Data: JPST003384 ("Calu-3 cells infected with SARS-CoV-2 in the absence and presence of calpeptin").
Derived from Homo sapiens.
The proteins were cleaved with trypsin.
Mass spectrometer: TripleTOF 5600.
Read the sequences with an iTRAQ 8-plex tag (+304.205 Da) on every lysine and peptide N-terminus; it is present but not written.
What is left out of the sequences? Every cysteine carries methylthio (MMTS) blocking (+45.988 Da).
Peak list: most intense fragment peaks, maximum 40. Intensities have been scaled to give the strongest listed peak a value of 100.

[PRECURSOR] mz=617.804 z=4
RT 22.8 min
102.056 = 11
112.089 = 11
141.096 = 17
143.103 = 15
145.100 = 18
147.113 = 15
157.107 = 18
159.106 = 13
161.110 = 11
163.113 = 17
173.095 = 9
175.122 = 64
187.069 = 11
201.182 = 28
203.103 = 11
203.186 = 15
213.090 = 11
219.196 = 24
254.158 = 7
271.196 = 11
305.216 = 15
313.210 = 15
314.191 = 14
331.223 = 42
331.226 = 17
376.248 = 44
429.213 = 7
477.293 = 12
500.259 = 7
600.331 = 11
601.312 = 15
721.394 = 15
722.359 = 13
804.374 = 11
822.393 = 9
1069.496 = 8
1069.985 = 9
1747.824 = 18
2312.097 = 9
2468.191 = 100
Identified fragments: y1 (175.122), y2 (331.223), y16 (1747.824), b1 (376.248), b2 (477.293), b12++ (804.374), b18++ (1069.496), y1-H2O (157.107), y2-H2O (313.210), y2-NH3 (314.191), y3-NH3 (429.213), y4-NH3 (500.259), y5-H2O (600.331), y5-NH3 (601.312), p (2468.191)
Top candidate: ATEDTEQGREGEATATADRR
Match confidence: probable
Modified residues: only the fixed ones | Formula: C90[13C]7H162N33[15N]O41 | Calculated monoisotopic mass: 2467.1842 Da | Source protein: Protein AHNAK2 (AHNAK2, Q8IVF2) | Species: Homo sapiens | Observed mass: 2467.187 Da